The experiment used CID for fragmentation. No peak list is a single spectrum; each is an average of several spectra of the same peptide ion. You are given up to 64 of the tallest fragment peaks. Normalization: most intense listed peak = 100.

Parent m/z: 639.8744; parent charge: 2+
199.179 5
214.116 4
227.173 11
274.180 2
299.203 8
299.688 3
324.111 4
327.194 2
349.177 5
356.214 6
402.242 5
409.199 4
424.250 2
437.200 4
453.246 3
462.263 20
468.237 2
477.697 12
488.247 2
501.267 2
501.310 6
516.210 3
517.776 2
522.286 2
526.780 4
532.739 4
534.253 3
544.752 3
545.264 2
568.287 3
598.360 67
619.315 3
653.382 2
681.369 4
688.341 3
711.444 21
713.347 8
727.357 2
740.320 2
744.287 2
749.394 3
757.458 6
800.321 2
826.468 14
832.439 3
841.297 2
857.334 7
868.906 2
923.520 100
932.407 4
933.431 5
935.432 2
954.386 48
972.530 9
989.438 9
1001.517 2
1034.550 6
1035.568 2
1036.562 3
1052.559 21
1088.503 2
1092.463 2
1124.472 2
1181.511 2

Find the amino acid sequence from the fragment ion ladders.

The precursor appears at m/z 639.8744 with charge 2+; its neutral mass is 1277.734 Da.

The y series goes from the C-terminus, and its starting value is water plus a proton (19.018):
y2 274.180: +255.162 = a gap (could be R + V, in either order)
y3 402.242: +128.062 = Q
y4 501.310: +99.068 = V
y5 598.360: +97.050 = P
y6 711.444: +113.084 = L/I
y7 826.468: +115.024 = D
y8 923.520: +97.052 = P
y9 1052.559: +129.039 = E
Taking the last y ion from MH+ leaves 226.18 = maybe L/I + L/I

b series, reading in from the N-terminus, initial value a proton (1.007):
b2 227.173: +226.166 = maybe L/I + L/I
b3 356.214: +129.041 = E
b5 568.287: +212.073 = a gap (could be D + P, in either order)
b6 681.369: +113.082 = L/I

Together the steps give <226.166>EPDLPVQ<255.162>, with each open stretch written as its mass. Any L could be I.

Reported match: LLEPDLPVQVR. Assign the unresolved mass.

LL weighs 226.168, for the gap of 226.166.
VR weighs 255.170, for the gap of 255.162.
Calculated mass 1277.734 Da; observed 1277.734 Da.

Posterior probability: 99%
Explained peaks: [(923.520, "y8"), (598.360, "y5"), (1052.559, "y9"), (711.444, "y6"), (462.263, "y8^2"), (826.468, "y7"), (227.173, "b2"), (356.214, "b3"), (501.310, "y4"), (1034.550, "y9-H2O"), (199.179, "a2"), (402.242, "y3"), (526.780, "y9^2"), (681.369, "b6"), (568.287, "b5"), (299.688, "y5^2"), (424.250, "PVQV internal"), (517.776, "y9-H2O^2"), (274.180, "y2"), (1035.568, "y9-H2O iso1"), (522.286, "PDLPV internal"), (327.194, "VQV internal"), (653.382, "a6")]